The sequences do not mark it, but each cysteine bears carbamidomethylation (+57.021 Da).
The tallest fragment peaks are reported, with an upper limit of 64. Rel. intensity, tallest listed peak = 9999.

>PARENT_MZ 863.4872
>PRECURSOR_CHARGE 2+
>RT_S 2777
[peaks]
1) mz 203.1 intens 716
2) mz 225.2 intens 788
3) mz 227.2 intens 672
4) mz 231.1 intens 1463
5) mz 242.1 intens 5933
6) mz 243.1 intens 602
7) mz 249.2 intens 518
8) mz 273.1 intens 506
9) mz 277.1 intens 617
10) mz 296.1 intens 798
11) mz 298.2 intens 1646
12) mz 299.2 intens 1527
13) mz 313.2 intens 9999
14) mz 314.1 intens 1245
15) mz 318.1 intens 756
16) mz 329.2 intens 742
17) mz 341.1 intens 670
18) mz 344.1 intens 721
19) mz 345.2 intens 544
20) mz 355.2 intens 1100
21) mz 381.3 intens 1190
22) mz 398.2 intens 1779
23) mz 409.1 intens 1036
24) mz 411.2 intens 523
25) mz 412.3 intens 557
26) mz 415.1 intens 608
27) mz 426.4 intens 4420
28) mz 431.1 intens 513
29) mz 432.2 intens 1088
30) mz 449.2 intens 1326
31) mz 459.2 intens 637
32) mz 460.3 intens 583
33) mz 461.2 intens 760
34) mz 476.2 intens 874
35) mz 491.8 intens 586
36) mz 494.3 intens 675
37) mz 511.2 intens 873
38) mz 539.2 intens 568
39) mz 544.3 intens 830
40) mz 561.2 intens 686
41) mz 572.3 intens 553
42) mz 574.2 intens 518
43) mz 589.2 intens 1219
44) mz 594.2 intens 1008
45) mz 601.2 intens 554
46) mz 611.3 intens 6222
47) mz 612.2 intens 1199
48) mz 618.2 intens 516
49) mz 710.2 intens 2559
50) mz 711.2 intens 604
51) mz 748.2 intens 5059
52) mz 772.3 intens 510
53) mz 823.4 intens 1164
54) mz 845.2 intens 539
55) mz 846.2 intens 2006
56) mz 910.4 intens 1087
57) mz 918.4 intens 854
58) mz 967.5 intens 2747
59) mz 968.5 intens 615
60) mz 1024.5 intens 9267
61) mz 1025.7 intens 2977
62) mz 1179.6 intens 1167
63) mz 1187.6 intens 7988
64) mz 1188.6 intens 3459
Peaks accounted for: 313.2 b3; 1024.5 y11; 1187.6 y12; 611.3 y6; 242.1 b2; 426.4 b4; 1188.6 y12 13C; 967.5 y10; 710.2 y7; 398.2 a4; 612.2 y6 13C; 823.4 y8; 910.4 y9; 409.1 b4-NH3; 594.2 y6-NH3 or y12(2+); 511.2 a5; 296.1 b3-NH3; 225.2 b2-NH3; 329.2 y3; 968.5 y10 13C; 711.2 y7 13C; 539.2 b5; 412.3 y8(2+)
Candidate peptides: {"LQAILYGGSIVPANGPR": 0.99}
Modified residues: none
Elemental formula: C78H128N22O22
Theoretical neutral mass: 1724.9574 Da
Precursor error: +1.4 ppm
Matched intensity: 62%
From protein: scyllo-inositol 2-dehydrogenase (NADP(+)) IolW (iolW, O32223)
Species: Bacillus subtilis
Measured neutral mass: 1724.960 Da

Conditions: Organism: Bacillus subtilis subsp. subtilis NCIB 3610 = ATCC 6051 = DSM 10. Sample details: strain: NCIB 3610; material: pellicle biofilm cells; time: 32 h. enzyme=trypsin. Fragmentation: HCD. Low-resolution MS/MS; allow 0.5 m/z on fragment masses.